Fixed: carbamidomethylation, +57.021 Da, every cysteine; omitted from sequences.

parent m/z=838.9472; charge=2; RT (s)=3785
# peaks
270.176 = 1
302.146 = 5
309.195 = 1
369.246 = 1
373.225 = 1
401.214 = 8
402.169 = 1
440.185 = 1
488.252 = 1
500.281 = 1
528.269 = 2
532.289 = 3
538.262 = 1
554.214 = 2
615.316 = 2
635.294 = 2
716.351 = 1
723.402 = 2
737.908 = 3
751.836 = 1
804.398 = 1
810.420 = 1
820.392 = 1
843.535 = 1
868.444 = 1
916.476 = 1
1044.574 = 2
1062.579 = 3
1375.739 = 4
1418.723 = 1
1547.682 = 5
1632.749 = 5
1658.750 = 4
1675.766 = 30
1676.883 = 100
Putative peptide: MAVVVDPKDVDTFLK
Chance of being right: 0.90
Close rivals: none
Elemental formula: C76H125N17O23S
Precursor mass error: -3.4 ppm
Explained intensity: 61%
Annotation: 373.225 a4 | 401.214 b4 | 500.281 b5 | 615.316 b6 | 737.908 y13 2+ | 1044.574 y9-H2O | 1062.579 y9 | 1375.739 y12 | 1676.883 parent

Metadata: Proteins were proteolysed with trypsin.